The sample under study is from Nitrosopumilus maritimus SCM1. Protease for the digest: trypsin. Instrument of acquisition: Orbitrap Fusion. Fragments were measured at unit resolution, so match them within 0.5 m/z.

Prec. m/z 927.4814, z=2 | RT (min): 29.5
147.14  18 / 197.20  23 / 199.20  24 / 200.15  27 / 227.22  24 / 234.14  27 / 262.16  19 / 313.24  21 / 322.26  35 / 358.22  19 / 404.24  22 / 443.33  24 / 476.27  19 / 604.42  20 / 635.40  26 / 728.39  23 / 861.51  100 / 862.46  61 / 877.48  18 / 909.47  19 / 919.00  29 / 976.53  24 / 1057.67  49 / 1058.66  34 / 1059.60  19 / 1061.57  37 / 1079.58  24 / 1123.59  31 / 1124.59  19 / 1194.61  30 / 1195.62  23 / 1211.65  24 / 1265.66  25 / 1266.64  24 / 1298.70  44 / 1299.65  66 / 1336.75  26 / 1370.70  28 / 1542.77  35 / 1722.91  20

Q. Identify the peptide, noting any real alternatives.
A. IISELSNSDYQSLGISK, confident

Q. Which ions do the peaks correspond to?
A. 1298.70 y12; 1194.61 y11-NH3; 234.14 y2; 443.33 b4; 199.20 a2; 1211.65 y11; 1079.58 y10-H2O; 227.22 b2; 1195.62 y11-NH3 M+1; 404.24 y4; 604.42 y6; 1722.91 y16-H2O; 877.48 y8-H2O; 147.14 y1

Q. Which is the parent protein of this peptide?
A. NAD-dependent epimerase/dehydratase (Nmar_0121, A9A160), residues 20 to 36.